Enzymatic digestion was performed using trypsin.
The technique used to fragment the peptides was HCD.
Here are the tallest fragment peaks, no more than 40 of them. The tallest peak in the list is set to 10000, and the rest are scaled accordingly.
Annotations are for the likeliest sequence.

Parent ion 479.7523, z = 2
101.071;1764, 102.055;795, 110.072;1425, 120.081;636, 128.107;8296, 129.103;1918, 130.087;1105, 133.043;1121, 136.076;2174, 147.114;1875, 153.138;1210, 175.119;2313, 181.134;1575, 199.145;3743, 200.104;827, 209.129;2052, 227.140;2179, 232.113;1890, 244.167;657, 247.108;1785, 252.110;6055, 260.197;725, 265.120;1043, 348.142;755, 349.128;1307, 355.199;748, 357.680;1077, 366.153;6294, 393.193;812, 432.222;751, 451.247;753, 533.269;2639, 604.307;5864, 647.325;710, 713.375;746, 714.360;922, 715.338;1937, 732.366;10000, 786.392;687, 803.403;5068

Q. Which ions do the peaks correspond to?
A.
ion	m/z
y6	732.366
a1	128.107
y5	604.307
y7	803.403
a2	199.145
y4	533.269
y1	175.119
b2	227.140
b2-18	209.129
y6-17	715.338
imm. Q	101.071
y6-18(2+)	357.680
y6-18	714.360
int. AQ	200.104
imm. E	102.055
y3	432.222
b3	355.199

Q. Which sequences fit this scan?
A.
#1 [Acetyl]-LAQATQER 99%

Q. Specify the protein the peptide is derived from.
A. Structural maintenance of chromosomes protein 3 (SMC3, Q9UQE7), residues 365 to 372.

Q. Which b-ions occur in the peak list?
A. b2 and b3.

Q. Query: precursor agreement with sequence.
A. The calculated m/z comes out at 479.7513, for an error of +2.2 ppm.